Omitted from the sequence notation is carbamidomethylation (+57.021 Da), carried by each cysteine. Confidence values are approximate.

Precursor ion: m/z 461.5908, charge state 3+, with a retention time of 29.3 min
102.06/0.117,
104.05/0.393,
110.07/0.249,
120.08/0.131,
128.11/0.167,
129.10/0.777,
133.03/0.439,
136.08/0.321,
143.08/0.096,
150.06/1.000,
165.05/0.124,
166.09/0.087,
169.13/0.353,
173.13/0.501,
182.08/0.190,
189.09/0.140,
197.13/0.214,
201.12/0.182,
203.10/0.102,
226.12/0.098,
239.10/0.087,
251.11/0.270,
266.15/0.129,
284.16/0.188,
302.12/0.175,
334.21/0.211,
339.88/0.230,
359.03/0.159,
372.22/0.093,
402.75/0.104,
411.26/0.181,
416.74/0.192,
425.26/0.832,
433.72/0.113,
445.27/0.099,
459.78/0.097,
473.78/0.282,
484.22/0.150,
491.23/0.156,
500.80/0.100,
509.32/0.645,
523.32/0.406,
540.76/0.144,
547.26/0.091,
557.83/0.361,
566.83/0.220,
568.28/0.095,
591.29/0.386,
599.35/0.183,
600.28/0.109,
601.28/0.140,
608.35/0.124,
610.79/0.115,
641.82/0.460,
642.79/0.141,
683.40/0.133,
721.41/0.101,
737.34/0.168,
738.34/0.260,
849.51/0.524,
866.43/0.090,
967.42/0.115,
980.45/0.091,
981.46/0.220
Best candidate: KNLSRIHPVSTM
Conf.: 90%
Other possibilities: none close
Modifications: none | Molecular formula: C59H103N19O17S | Monoisotopic mass: 1381.7500 Da | Error: +0.4 ppm | Matched intensity: 35% | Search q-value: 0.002 | From protein: L-lactate dehydrogenase B chain (LDHB, P07195) | Position in protein: 266-277 | Taxon: Homo sapiens | Observed mass: 1381.751 Da | Termini: one end was not made by the enzyme | Stretches of unproven order: K1-H7
Identified fragments:
102.06/0.117 = unknown,
104.05/0.393 = immonium M,
110.07/0.249 = immonium H,
120.08/0.131 = unknown,
128.11/0.167 = unknown,
129.10/0.777 = unknown,
133.03/0.439 = unknown,
136.08/0.321 = unknown,
143.08/0.096 = unknown,
150.06/1.000 = y1,
165.05/0.124 = unknown,
166.09/0.087 = unknown,
169.13/0.353 = unknown,
173.13/0.501 = unknown,
182.08/0.190 = unknown,
189.09/0.140 = unknown,
197.13/0.214 = unknown,
201.12/0.182 = unknown,
203.10/0.102 = unknown,
226.12/0.098 = b2-NH3,
239.10/0.087 = unknown,
251.11/0.270 = y2,
266.15/0.129 = int PVS-H2O,
284.16/0.188 = int PVS,
302.12/0.175 = unknown,
334.21/0.211 = unknown,
339.88/0.230 = unknown,
359.03/0.159 = unknown,
372.22/0.093 = unknown,
402.75/0.104 = unknown,
411.26/0.181 = unknown,
416.74/0.192 = b7-NH3++,
425.26/0.832 = b7++,
433.72/0.113 = unknown,
445.27/0.099 = unknown,
459.78/0.097 = unknown,
473.78/0.282 = b8++,
484.22/0.150 = unknown,
491.23/0.156 = unknown,
500.80/0.100 = unknown,
509.32/0.645 = unknown,
523.32/0.406 = b9++,
540.76/0.144 = unknown,
547.26/0.091 = unknown,
557.83/0.361 = b10-H2O++,
566.83/0.220 = b10++,
568.28/0.095 = unknown,
591.29/0.386 = unknown,
599.35/0.183 = unknown,
600.28/0.109 = unknown,
601.28/0.140 = unknown,
608.35/0.124 = b11-H2O++,
610.79/0.115 = unknown,
641.82/0.460 = unknown,
642.79/0.141 = unknown,
683.40/0.133 = unknown,
721.41/0.101 = unknown,
737.34/0.168 = unknown,
738.34/0.260 = unknown,
849.51/0.524 = b7,
866.43/0.090 = unknown,
967.42/0.115 = unknown,
980.45/0.091 = unknown,
981.46/0.220 = unknown

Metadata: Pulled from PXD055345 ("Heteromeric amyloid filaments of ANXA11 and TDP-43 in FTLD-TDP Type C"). Organism: Homo sapiens. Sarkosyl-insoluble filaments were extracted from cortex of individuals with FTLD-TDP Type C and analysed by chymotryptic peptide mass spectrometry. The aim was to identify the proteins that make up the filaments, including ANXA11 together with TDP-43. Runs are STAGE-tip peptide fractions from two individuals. Conditions of this sample: material: prefrontal cortex, sarkosyl-insoluble filament extract; clinical group: FTLD-TDP type C; extract: sarkosyl-insoluble, chymotrypsin digest; fraction: 2. The sample was digested using chymotrypsin. The instrument was Q Exactive Plus, and the fragmentation method was HCD.